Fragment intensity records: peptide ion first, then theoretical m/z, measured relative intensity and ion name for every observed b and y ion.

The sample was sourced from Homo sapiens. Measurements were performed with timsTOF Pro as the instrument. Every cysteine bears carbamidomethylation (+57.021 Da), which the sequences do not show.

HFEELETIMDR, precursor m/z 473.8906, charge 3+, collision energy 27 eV
285.135 100 [b2];
290.146 67 [y2];
414.177 77 [b3];
421.186 55 [y3];
534.270 92 [y4];
543.220 8 [b4];
635.318 27 [y5];
656.304 58 [b5];
764.361 68 [y6];
785.346 19 [b6];
886.394 44 [b7]

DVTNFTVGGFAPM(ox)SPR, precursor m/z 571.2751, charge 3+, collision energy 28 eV
302.150 26 [y5++];
316.150 19 [b3];
359.204 21 [y3];
506.239 13 [y4];
568.282 18 [y11++];
577.262 17 [b5];
603.292 100 [y5];
674.329 19 [y6];
678.309 17 [b6];
749.361 20 [y14++];
777.378 23 [b7];
878.419 14 [y8];
891.421 17 [b9];
935.440 12 [y9];
1038.489 14 [b10]

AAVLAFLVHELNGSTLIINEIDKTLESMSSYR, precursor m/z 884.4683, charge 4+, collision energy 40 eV
242.150 56 [b3];
355.234 62 [b4];
425.214 83 [y3];
426.271 48 [b5];
512.246 42 [y4];
526.300 63 [b10++];
573.340 76 [b6];
601.298 79 [y10++];
643.287 69 [y5];
668.375 53 [b13++];
686.424 52 [b7];
715.353 47 [y12++];
730.319 100 [y6];
785.492 33 [b8];
836.896 70 [y14++];
859.361 49 [y7];
875.499 63 [b17++];
893.438 61 [y15++];
972.445 45 [y8];
1006.522 20 [y17++];
1051.594 55 [b10];
1057.046 48 [y18++];
1073.493 34 [y9];
1186.094 54 [y21++];
1282.210 61 [b24++];
1316.615 31 [y11]

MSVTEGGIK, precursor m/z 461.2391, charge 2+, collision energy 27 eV
260.197 37 [y2];
374.240 68 [y4];
503.282 15 [y5];
604.330 80 [y6];
703.398 42 [y7];
790.430 100 [y8]

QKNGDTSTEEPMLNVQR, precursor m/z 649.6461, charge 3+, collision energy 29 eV
402.246 82 [y3];
429.237 96 [y7++];
516.289 35 [y4];
545.736 96 [b10++];
629.373 89 [y5];
644.300 50 [b6];
857.466 100 [y7];
961.422 86 [b9]

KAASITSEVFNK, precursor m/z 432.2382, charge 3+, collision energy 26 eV
261.156 36 [y2];
358.208 25 [b4];
408.224 73 [y3];
471.293 67 [b5];
507.293 37 [y4];
574.801 72 [b11++];
636.335 60 [y5];
659.372 100 [b7];
723.367 40 [y6];
788.415 34 [b8]

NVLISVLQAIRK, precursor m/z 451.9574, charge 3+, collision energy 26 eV
303.214 38 [y2];
327.203 96 [b3];
414.277 100 [y7++];
416.298 18 [y3];
487.335 19 [y4];
514.335 36 [y9++];
615.394 36 [y5];
728.478 20 [y6];
827.546 33 [y7];
914.578 40 [y8];
1027.662 29 [y9]